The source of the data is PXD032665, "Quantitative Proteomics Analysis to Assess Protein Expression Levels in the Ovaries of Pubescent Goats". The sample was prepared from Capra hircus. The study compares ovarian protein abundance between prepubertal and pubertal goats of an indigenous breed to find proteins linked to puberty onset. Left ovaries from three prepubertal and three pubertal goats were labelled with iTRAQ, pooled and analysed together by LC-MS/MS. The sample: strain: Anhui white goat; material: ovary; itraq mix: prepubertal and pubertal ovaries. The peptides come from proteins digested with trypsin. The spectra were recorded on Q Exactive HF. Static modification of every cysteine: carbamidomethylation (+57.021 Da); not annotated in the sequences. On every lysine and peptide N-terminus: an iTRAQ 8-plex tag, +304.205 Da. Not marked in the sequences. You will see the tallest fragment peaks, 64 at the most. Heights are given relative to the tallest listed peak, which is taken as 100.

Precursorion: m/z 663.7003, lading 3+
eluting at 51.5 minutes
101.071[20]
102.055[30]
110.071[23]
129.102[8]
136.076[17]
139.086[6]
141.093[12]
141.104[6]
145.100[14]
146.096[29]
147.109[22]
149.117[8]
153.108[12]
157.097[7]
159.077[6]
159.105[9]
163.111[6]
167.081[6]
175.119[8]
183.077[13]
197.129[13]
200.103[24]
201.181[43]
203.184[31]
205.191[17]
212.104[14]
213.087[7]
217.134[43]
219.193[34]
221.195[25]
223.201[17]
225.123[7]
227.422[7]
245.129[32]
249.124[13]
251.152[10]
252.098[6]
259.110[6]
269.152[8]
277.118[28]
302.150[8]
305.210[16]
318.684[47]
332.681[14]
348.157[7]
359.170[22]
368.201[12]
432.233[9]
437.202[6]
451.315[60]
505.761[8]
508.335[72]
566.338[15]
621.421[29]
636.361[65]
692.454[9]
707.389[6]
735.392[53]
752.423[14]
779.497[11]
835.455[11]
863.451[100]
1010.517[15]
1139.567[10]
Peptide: D(-h2o)YVAQFEASALGK - very likely
Monoisotopic mass: 1988.0829 Da; Mass error: -1.9 ppm; Explained intensity: 40%; Cleavages seen: 8 of 12; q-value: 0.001; Order not shown by the fragments: D1-A4, A8-S9
Peak identities: b5 863.451 | y2 508.335 | a3 636.361 | y1 451.315 | b4 735.392 | imm E 102.055 | y3 621.421 | imm Q 101.071 | imm Y 136.076 | whole tag 305.210 | b6 1010.517 | a5 835.455 | b7 1139.567 | y4 692.454